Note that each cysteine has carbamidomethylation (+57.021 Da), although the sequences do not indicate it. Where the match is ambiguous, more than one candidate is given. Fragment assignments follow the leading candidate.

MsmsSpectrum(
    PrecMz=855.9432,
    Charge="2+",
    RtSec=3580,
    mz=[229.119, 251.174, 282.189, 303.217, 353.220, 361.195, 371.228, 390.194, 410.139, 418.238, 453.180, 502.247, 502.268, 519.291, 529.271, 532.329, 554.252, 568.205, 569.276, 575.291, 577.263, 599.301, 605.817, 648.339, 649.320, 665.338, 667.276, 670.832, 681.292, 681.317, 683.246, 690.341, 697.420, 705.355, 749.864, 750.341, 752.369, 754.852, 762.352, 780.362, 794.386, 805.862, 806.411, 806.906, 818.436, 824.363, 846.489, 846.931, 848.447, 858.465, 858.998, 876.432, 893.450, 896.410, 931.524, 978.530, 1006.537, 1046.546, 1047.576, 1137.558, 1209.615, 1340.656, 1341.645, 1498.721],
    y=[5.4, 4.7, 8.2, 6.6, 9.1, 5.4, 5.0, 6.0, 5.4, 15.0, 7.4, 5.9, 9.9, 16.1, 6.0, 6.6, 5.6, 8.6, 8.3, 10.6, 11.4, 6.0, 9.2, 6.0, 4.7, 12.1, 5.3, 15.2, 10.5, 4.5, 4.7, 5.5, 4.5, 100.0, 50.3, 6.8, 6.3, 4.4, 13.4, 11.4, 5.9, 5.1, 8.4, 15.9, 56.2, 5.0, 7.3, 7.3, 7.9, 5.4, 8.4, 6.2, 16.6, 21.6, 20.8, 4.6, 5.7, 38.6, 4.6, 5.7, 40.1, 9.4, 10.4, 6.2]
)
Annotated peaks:
m/z 303.22: y2
m/z 418.24: y3
m/z 519.29: y4
m/z 648.34: y5
m/z 705.36: y6
m/z 818.44: y7
m/z 931.52: y8
m/z 1046.55: y9
m/z 1209.62: y10
m/z 1340.66: y11
m/z 670.83: y11++
m/z 1498.72: y13
m/z 749.86: y13++
m/z 806.41: y14++
m/z 371.23: b4
m/z 502.27: b5
m/z 665.34: b6
m/z 780.36: b7
m/z 893.45: b8
m/z 1006.54: b9
m/z 353.22: b4-H2O
m/z 762.35: b7-H2O
m/z 752.37: a7
m/z 978.53: a9
m/z 846.93: precursor-H2O++
m/z 229.12: internal-DL
m/z 410.14: internal-MYD
m/z 453.18: internal-SAMY
ID: VISAMYDLIGETDRK
Estimated probability: 99%
Modifications: none; Chemical formula: C74H123N19O25S; Calculated mass: 1709.8658 Da; Bond coverage: 12 of 14; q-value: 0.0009; Order not fixed by the main ion series: S3-A4, R14-K15

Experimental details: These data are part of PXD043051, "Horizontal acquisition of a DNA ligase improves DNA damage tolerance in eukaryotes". Sample origin: Adineta vaga. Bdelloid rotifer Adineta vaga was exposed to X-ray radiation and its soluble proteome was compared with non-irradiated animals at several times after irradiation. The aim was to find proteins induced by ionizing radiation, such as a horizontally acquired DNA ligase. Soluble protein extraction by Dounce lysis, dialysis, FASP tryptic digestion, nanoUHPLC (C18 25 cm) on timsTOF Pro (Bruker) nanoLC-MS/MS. Protease: trypsin. Note that the instrument was timsTOF Pro.